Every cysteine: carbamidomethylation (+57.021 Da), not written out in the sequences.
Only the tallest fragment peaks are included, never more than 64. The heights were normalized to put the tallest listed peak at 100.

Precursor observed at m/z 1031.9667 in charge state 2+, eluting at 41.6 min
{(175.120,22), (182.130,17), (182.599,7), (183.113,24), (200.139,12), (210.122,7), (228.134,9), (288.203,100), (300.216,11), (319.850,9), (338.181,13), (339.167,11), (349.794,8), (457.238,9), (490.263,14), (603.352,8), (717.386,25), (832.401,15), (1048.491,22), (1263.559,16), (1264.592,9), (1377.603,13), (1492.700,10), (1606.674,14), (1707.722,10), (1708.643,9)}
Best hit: QVQTNDNSQTDDNLSDIR, almost certain, 99%
Modifications: none
Calculated monoisotopic mass: 2061.9199 Da
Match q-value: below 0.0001
Residues the ladder does not order: Q1-V2, N5-D6, S8-Q9, T10-D11, S15-D16
Fragment matches:
175.120,y1
200.139,a2
210.122,b2-H2O
228.134,b2
288.203,y2
338.181,b3-H2O
339.167,b3-NH3
457.238,b4
490.263,y4
603.352,y5
717.386,y6
832.401,y7
1048.491,y9
1263.559,y11
1377.603,y12
1606.674,y14
1707.722,y15

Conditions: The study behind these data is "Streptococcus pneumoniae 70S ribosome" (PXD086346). Origin (species): Streptococcus pneumoniae TIGR4. The study checks for ribosomal protein bL27 and its N-terminal processing in purified 70S ribosomes of Streptococcus pneumoniae. Ribosomes from wild-type TIGR4 are compared with those from a TIGR4 mutant lacking the Prp protease, one run each. Recorded for this sample: strain: TIGR4; material: purified 70S ribosome; genotype: wild type; extract: in-gel trypsin digest, three gel slices. Digestion: trypsin. The instrument was Q Exactive HF.